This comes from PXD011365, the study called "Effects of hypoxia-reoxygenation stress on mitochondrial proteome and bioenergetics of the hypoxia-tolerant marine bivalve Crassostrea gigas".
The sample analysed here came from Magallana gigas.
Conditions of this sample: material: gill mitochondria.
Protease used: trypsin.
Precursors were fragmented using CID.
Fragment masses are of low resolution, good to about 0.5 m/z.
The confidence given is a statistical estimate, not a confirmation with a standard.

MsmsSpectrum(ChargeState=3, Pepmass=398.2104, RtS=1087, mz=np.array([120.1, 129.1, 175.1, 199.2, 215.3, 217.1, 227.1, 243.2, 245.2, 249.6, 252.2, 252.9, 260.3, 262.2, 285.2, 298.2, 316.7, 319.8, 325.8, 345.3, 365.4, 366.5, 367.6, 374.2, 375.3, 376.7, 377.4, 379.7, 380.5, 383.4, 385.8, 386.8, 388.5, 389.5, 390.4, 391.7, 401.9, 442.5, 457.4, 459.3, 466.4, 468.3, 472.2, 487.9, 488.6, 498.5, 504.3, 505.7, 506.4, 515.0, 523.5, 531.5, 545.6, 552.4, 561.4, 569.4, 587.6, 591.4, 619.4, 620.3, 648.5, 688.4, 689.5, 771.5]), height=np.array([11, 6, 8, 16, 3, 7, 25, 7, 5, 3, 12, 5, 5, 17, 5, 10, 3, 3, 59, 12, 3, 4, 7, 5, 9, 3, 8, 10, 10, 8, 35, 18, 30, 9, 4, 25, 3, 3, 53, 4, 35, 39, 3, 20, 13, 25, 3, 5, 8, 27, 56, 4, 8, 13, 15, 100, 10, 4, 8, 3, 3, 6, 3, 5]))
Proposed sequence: FNEIKGEVEK (prob. 99%)
Formula: C53H85N13O18
Calculated mass: 1191.6136 Da
Explained intensity: 25%
Neutral mass: 1191.609 Da
Residues whose order the peaks leave open: I4-K5, G6-E7, E9-K10
Fragment ions: 523.5 [y9++], 457.4 [y8-H2O++], 466.4 [y8++], 262.2 [b2], 561.4 [y5], 345.3 [y6++ or b6++], 120.1 [imm F], 375.3 [y3], 129.1 [y1-H2O], 459.3 [b8++], 401.9 [y7++], 316.7 [b5++]